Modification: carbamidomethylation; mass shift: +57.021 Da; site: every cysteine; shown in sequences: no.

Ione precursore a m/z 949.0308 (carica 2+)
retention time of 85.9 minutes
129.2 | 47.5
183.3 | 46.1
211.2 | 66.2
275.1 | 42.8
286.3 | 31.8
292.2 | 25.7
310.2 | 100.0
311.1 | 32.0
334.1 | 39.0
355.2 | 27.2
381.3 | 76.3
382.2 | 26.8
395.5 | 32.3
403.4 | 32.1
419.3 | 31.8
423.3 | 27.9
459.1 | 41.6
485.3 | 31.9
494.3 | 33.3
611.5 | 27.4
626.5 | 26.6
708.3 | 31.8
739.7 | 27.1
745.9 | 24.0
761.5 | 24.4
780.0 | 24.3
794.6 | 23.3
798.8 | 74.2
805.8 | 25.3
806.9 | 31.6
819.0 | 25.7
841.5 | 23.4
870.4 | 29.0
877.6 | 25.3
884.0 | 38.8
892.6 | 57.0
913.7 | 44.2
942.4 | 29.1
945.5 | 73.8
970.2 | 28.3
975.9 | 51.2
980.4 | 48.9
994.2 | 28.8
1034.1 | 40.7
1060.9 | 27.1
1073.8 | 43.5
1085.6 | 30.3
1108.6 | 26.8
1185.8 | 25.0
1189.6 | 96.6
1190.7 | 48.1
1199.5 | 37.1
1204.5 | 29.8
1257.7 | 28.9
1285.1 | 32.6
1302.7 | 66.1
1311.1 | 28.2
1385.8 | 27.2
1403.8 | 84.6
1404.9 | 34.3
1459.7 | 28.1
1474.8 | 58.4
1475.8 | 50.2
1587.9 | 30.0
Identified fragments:
310.2	b3
1189.6	y10
1403.8	y12
945.5	y8
211.2	b2
1302.7	y11
1474.8	y13
892.6	y16²⁺
1475.8	y13 iso1
1190.7	y10 iso1
183.3	a2
275.1	y2
459.1	y4
1404.9	y12 iso1
494.3	b5
708.3	b7
1587.9	y14
423.3	b4
1385.8	y12-H2O
292.2	b3-H2O
794.6	y14²⁺
Proposed sequence: LPVLATLEDLDEEALKK
Posterior probability: 99%
Modifications: none
Calculated mass: 1896.0456 Da
Mass error: +0.8 ppm
Intensity explained: 42%
Backbone bonds with an ion: 10 of 16
From protein: ATP-dependent Clp protease ATP-binding subunit ClpX (clpX, A9W5F6)
Protein positions: 305-321
Stretches of unproven order: E8-D9, L10-E13, A14-L15

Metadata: The material is from Methylorubrum extorquens PA1. Recorded for this sample: strain: PA1; material: bacterial cells. Protease used: trypsin. Measured on Orbitrap Fusion (HCD). Fragment m/z values are accurate only to about 0.5.